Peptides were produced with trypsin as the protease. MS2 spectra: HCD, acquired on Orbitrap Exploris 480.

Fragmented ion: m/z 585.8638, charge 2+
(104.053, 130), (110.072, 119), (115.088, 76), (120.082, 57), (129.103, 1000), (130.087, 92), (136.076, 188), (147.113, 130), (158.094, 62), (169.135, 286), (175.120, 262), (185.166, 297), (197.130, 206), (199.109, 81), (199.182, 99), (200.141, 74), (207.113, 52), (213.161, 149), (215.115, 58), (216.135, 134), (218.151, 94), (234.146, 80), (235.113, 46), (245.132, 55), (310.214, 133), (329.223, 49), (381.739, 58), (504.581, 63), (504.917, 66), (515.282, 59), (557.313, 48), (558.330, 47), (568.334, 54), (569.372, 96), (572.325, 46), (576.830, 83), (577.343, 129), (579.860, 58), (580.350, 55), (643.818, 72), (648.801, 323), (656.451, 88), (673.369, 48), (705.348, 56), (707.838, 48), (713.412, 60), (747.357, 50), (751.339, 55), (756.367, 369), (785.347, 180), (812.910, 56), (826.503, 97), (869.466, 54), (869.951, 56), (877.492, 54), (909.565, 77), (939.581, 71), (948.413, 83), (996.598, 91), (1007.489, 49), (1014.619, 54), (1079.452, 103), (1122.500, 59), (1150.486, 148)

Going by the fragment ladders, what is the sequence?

With a charge of 2+, the precursor at m/z 585.8638 amounts to 1169.713 Da as a neutral molecule.

b series (read from the N-terminus; start 1.007, a proton):
b2 245.132: +244.125 = a gap (could be F + P, or L/I + M, in either order)
b4 515.282: +270.150 = a gap (could be N + R, in either order)
b6 713.412: +198.130 = a mass that would fit V + V
b7 826.503: +113.091 = L/I
b8 939.581: +113.078 = L/I
b9 996.598: +57.017 = G
Gap between the last b ion and the whole peptide (MH+, less water): 156.11 = R

These singly charged ions give only part of the sequence: (244.125 Da)(270.150 Da)(198.130 Da)LLGR. Read L as L or I.

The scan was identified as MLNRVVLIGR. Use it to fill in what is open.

- ML: calculated 244.125, observed 244.125
- NR: calculated 270.144, observed 270.150
- VV: calculated 198.137, observed 198.130
Calculated mass 1169.707 Da; observed 1169.713 Da.

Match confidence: high
Labelled peaks: 104.053 (immonium M); 158.094 (y(1)-NH3+); 175.120 (y(1)+); 215.115 (y(2)-NH3+); 245.132 (b(2)+); 515.282 (b(4)+); 577.343 (p-NH3++); 656.451 (y(6)+); 713.412 (b(6)+); 826.503 (b(7)+); 909.565 (y(8)-NH3+); 939.581 (b(8)+); 996.598 (b(9)+)